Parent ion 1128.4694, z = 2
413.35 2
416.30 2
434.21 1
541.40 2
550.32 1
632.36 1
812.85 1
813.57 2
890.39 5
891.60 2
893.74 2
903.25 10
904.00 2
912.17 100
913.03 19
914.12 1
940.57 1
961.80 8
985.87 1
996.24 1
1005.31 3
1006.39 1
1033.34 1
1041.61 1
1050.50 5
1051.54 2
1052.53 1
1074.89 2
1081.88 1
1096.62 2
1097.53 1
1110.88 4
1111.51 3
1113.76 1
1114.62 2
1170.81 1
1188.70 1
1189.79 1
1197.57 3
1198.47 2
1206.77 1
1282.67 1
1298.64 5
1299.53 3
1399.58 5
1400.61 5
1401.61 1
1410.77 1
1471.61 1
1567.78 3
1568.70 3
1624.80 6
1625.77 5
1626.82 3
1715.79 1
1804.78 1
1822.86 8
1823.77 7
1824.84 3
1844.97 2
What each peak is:
mz,ion
413.35,y(3) +SC[+47.9847]R
890.39,y(7)
1050.50,y(8) +C[+57.0215]
1197.57,y(9) +F
1298.64,y(10) +T
1399.58,y(11) +T
1567.78,y(13) +PA
1624.80,y(14) +G
1822.86,y(16) +PT
912.17,y(16) 2+
961.80,y(17) 2+ +V
1005.31,y(18) 2+ +S
1715.79,b(16)
903.25,y(16)-H2O 2+
416.30,b(4)-H2O
1051.54,y(8) iso1
1198.47,y(9) iso1
1299.53,y(10) iso1
1400.61,y(11) iso1
1568.70,y(13) iso1
1625.77,y(14) iso1
1823.77,y(16) iso1
Candidates:
- SC[+57.0215]SVPTGPATTFC[+57.0215]SFDKSC[+47.9847]R (80%)
- none of these (20%)

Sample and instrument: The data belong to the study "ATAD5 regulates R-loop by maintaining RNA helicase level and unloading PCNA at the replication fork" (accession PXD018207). The analysed material came from Homo sapiens. Recorded for this sample: strain: HEK293T; material: nuclear extract; extract: Strep-Tactin pull-down. Protease used: trypsin. Mass spectrometer Orbitrap Fusion Lumos, fragmentation CID. MS2 resolution: low (0.5 m/z tolerance).